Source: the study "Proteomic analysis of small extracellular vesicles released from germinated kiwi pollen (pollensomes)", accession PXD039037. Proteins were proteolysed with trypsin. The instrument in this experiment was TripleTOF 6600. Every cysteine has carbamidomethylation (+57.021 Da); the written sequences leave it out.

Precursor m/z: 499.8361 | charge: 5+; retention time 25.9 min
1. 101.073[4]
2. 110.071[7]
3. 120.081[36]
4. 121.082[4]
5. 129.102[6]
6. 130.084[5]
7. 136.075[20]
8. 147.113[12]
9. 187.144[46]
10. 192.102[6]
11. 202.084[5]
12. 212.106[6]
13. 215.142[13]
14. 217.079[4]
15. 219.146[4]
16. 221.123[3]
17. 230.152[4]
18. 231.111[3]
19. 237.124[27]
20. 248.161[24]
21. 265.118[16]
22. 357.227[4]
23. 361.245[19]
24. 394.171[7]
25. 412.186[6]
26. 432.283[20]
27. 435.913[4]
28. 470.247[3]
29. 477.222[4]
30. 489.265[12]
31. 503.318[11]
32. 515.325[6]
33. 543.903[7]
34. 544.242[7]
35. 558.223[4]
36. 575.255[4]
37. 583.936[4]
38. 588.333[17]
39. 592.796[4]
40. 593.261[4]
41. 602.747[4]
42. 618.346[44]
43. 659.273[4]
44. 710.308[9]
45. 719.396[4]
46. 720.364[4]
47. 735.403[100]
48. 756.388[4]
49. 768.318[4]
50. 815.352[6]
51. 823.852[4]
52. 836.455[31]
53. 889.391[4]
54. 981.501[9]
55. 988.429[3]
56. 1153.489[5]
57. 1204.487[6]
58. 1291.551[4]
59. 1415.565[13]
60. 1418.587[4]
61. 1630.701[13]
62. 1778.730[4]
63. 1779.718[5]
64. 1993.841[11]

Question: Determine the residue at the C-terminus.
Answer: The residue is lysine (K).

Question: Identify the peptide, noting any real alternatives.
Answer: TLDTAHHDDFHQPNFTDAAITK (0.99)

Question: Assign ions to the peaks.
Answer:
110.07: H immonium
120.08: F immonium
129.10: y1-H2O
130.08: y1-NH3
147.11: y1
187.14: a2
215.14: b2
230.15: y2-H2O
248.16: y2
361.25: y3
432.28: y4
477.22: int(HQPN)
503.32: y5
543.90: b14^3+
544.24: b14^3+ isotope
618.35: y6
719.40: y7
815.35: b14^2+
988.43: b9-H2O
1153.49: b10
1418.59: b12
Likely co-fragmented peptide: YTFVENVK/2 at m/z 500.26, with b2 265.12, b3 412.19, y4 489.27, y5 588.33, y6 735.40, y7 836.46